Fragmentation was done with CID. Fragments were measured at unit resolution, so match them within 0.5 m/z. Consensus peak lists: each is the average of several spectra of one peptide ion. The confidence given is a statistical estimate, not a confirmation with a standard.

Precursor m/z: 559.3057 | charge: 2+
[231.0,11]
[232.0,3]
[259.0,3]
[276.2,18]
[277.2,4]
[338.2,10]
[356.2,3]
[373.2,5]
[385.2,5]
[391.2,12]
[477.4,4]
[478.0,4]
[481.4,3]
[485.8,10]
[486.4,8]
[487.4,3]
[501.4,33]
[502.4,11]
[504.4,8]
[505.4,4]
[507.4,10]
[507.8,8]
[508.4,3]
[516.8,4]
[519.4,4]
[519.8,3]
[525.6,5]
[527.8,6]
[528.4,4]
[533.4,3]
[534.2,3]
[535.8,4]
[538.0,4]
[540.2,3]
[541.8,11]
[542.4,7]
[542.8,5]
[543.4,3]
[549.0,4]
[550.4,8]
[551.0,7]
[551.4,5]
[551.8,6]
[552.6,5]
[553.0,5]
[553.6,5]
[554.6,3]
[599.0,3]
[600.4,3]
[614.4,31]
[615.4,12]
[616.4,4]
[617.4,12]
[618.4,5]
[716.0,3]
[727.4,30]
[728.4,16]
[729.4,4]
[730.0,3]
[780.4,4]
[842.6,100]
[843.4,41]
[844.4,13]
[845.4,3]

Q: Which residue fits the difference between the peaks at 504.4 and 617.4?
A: Subtraction gives 113.0, which matches the residue mass of leucine or isoleucine (L/I) (113.1).

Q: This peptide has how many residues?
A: 8 amino acid residues.

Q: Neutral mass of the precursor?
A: The m/z less the proton mass (1.00728), all multiplied by 2, is 1116.597 Da.

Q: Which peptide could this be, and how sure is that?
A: FKDLLYYR
P(correct): 0.99

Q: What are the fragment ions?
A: 338.2 -> y2 | 501.4 -> y3 | 614.4 -> y4 | 727.4 -> y5 | 842.6 -> y6 | 485.8 -> y7++ | 276.2 -> b2 | 391.2 -> b3 | 504.4 -> b4 | 617.4 -> b5 | 780.4 -> b6 | 373.2 -> b3-H2O | 600.4 -> b5-NH3 | 502.4 -> y3 isotope | 615.4 -> y4 isotope | 618.4 -> b5 isotope | 728.4 -> y5 isotope | 843.4 -> y6 isotope

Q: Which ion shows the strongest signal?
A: Ion: y6. m/z: 842.6. Corresponds to the last 6 residues (DLLYYR), charge 1+.

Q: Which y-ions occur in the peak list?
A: y2, y3, y4, y5, y6 and y7.